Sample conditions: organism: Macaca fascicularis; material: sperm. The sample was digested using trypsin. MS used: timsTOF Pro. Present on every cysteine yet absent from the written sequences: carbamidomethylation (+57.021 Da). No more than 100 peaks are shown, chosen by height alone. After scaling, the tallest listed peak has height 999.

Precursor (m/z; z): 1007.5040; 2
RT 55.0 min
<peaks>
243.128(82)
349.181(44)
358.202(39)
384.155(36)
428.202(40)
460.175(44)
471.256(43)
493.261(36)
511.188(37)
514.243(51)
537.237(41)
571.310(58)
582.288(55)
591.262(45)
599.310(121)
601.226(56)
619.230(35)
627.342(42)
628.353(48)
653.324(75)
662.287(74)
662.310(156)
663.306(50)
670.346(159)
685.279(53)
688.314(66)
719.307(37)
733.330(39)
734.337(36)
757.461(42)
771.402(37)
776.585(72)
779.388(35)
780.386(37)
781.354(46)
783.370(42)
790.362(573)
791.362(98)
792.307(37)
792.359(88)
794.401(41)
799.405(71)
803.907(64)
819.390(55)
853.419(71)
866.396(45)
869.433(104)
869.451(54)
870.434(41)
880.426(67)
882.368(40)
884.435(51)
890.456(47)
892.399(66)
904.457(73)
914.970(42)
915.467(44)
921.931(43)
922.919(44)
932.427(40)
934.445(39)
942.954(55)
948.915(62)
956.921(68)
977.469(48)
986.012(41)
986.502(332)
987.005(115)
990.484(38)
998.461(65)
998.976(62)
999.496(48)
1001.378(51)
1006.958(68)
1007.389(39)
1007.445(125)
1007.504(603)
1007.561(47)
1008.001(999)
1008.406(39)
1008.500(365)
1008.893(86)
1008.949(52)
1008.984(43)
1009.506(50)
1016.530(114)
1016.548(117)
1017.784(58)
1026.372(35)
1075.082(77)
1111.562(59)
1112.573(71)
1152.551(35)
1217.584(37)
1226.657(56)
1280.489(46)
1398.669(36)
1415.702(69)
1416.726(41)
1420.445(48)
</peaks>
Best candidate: ANLEK(+43.01)AQAELLGAADEATR
Match probability: 40%
Not ruled out: something unlisted, 60%
Precursor neutral mass: 2012.993 Da
Identified fragments:
| m/z | ion |
|---|---|
| 582.288 | b5-NH3 |
| 591.262 | y5 |
| 599.310 | b5 |
| 653.324 | b6-NH3 |
| 662.310 | y6 |
| 670.346 | b6 |
| 733.330 | y7 |
| 734.337 | y7 M+1 |
| 780.386 | b7-H2O |
| 790.362 | y8 |
| 791.362 | y8 M+1 |
| 792.359 | y8 M+2 |
| 869.451 | b8 |
| 914.970 | y17(2+) |
| 915.467 | y17(2+) M+1 |
| 998.976 | precursor-NH3(2+) |
| 999.496 | y10-NH3 |
| 1007.504 | precursor(2+) |
| 1008.001 | precursor(2+) M+1 |
| 1008.500 | precursor(2+) M+2 |
| 1016.530 | y10 |
| 1111.562 | b10 |
| 1112.573 | b10 M+1 |
| 1398.669 | y14-NH3 |
| 1415.702 | y14 |